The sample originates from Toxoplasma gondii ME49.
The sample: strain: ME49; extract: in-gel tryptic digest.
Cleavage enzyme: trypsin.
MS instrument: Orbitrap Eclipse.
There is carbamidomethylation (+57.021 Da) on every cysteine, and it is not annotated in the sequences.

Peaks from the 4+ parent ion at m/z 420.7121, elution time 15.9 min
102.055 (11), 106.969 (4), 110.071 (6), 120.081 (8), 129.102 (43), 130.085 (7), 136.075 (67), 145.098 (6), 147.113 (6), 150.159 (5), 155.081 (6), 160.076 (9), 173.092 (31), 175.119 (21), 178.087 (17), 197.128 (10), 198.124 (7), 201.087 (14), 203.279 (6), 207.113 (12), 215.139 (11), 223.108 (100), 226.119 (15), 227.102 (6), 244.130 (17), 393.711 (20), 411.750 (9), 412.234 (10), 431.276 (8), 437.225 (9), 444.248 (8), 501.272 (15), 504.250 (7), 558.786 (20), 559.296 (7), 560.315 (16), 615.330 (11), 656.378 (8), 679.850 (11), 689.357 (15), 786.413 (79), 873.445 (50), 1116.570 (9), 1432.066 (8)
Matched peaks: y_1 +R 175.119, y_3 +QK 431.276, y_4 +E 560.315, y_5 +E 689.357, y_6 +P 786.413, y_6++ 393.711, y_7 +S 873.445, y_7++ 437.225, y_8++ +K 501.272, y_9 +D 1116.570, y_9++ 558.786, y_10++ +I 615.330, y_11++ +E 679.850, a_2 223.108, AE-CO internal 173.092, AE internal 201.087, PE internal 227.102, DK internal 244.130, IDKS internal 444.248, E immonium 102.055, Y immonium 136.075
Ranking:
1) SYAEIDKSPEEQKR 0.99
Calculated monoisotopic mass: 1678.8162 Da | Precursor mass error: +1.8 ppm | Share of listed intensity explained: 70% | Backbone bonds with an ion: 10 of 13 | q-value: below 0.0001 | Protein: Elongation factor Tu (TGME49_262380, A0A125YJ84) | Protein positions: 199-212 | Taxon: Toxoplasma gondii